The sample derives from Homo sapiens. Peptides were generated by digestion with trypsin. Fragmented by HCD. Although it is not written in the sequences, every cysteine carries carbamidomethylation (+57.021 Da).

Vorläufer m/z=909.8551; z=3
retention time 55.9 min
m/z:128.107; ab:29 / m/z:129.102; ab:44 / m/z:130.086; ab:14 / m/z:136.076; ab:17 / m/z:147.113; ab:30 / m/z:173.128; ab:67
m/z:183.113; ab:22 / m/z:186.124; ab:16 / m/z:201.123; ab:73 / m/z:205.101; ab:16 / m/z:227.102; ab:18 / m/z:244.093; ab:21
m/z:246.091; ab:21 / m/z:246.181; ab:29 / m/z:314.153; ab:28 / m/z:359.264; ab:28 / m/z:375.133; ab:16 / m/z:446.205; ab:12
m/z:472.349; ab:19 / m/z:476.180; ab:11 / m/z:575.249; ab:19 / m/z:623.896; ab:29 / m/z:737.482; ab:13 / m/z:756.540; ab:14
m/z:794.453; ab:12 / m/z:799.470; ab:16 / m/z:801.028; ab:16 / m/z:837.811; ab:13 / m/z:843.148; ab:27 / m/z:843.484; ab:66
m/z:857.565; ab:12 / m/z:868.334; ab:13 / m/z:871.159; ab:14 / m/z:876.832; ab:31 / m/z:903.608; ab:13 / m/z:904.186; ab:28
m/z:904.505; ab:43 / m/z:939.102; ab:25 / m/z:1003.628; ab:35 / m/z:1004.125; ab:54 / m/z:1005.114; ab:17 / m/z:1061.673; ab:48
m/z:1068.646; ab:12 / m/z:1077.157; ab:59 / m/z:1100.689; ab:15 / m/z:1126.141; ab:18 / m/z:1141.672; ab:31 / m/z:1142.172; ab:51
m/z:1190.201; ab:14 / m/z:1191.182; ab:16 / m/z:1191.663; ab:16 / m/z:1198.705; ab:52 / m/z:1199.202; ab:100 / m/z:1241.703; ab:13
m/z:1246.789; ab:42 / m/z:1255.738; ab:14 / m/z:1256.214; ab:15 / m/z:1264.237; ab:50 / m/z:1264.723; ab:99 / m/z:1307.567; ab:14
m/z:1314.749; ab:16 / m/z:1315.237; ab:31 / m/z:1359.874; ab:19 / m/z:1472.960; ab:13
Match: VTMNEFEYLKLLGKGTFGKVILVK (confidence 0.99)
Mods: none
Matched intensity: 76%
Backbone bonds with an ion: 19 of 23
Source protein: RAC-alpha serine/threonine-protein kinase (AKT1, P31749)
Location: 145-168
Taxon: Homo sapiens
Residues whose order the peaks leave open: G13-K14, G15-T16, G18-V20
What each peak is: y21 2+ M+1 (1199.202), b2 (201.123), a2 (173.128), y22 3+ M+1 (843.484), y19 2+ (1077.157), y18 2+ M+1 (1004.125), y21 2+ (1198.705), y20 2+ M+1 (1142.172), y22 2+ (1264.237), y10 (1061.673), y1-H2O (129.102), y12 (1246.789), y18 2+ (1003.628), y23 3+ (876.832), y20 2+ (1141.672), y1 (147.113), y12 2+ (623.896), y2 (246.181), y3 (359.264), parent-NH3 3+ (904.186), b3-H2O (314.153), y22 3+ (843.148), y17 2+ (939.102), b2-H2O (183.113), MN internal (246.091), NE internal (244.093), y4 (472.349), y13 (1359.874), b5 (575.249), imm Y (136.076), y15 2+ (801.028), y21 3+ (799.470), MNE internal (375.133), GK internal (186.124), y23 2+ (1314.749), y7 (756.540), y1-NH3 (130.086), y21-NH3 2+ (1190.201), b22 2+ (1241.703), y14 (1472.960), y8 (903.608), y19-NH3 2+ (1068.646), y16 2+ (857.565), b4 (446.205), TMNE internal (476.180)